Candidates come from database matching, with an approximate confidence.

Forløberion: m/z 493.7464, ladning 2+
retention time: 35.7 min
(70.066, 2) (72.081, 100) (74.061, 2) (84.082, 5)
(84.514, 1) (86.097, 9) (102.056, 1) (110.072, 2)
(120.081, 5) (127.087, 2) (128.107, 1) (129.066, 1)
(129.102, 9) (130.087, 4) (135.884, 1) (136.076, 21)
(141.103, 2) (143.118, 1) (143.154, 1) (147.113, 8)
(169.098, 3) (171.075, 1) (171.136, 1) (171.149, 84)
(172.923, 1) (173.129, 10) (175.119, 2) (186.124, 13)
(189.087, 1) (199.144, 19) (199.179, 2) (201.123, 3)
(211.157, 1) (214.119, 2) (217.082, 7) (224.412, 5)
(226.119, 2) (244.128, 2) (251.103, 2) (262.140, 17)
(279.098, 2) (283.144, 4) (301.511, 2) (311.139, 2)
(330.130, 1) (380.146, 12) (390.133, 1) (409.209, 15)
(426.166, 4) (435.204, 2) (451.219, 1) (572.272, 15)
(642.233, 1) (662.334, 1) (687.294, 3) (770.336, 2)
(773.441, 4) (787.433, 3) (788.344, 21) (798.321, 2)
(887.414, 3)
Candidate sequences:
* VVTDYFDK (99%)
Molecular formula: C46H67N9O15
Calculated mass: 985.4757 Da
Error: +2.6 ppm
Share of listed intensity explained: 84%
Species: Streptomyces peucetius
Matched peaks:
m/z 147.11: y1
m/z 262.14: y2
m/z 409.21: y3
m/z 572.27: y4
m/z 687.29: y5
m/z 788.34: y6
m/z 887.41: y7
m/z 199.14: b2
m/z 129.10: y1-H2O
m/z 130.09: y1-NH3
m/z 244.13: y2-H2O
m/z 770.34: y6-H2O
m/z 435.20: y7-H2O++
m/z 171.15: a2
m/z 173.13: int(VT-CO)
m/z 189.09: int(TD-CO)
m/z 201.12: int(VT)
m/z 217.08: int(TD)
m/z 251.10: int(DY-CO)
m/z 279.10: int(DY)
m/z 283.14: int(YF-CO)
m/z 311.14: int(YF)
m/z 380.15: int(TDY)
m/z 426.17: int(DYF)
m/z 72.08: immonium V
m/z 74.06: immonium T
m/z 84.08: immonium K-NH3
m/z 120.08: immonium F
m/z 136.08: immonium Y

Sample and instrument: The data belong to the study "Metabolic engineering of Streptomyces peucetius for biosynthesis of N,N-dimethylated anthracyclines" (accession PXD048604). Sampled organism(s): Streptomyces peucetius subsp. caesius. Proteins were proteolysed with trypsin. Instrument: Q Exactive HF (fragmentation by HCD).